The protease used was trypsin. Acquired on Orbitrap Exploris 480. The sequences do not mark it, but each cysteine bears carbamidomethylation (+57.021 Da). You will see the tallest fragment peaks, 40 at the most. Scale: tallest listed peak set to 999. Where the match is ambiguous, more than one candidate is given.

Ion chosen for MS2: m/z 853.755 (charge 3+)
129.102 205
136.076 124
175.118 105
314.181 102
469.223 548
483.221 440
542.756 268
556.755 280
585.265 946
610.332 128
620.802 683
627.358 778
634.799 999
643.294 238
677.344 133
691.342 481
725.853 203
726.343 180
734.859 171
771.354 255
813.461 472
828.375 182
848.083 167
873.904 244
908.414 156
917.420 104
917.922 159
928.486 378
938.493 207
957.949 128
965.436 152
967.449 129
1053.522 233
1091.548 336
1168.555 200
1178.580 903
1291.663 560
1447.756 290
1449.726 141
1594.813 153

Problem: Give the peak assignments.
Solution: y1 +R (175.118), y5 (627.358), y5^2 (314.181), y7 +SV (813.461), y8 +D (928.486), y9 +Y (1091.548), y10 +S (1178.580), y11 +I (1291.663), y13 +GV (1447.756), y14 +F (1594.813), b5 (643.294), b6 +Q (771.354), b7 +G (828.375), b8 +H (965.436), b8^2 (483.221), b9^2 +F (556.755), b10^2 +G (585.265), b11^2 +V (634.799), b12^2 +I (691.342), b13^2 +S (734.859), b15^2 +YD (873.904), b16^2 +S (917.420), y5-17 (610.332), b13-18^2 (725.853), b13-17^2 (726.343), b16-18^2 (908.414), b17-18^2 (957.949), precursor-17^3 (848.083), imm Y (136.076), b16^2 isotope (917.922)

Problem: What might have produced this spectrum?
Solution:
* GREYHQGHFGVISYDSVPQINR	firm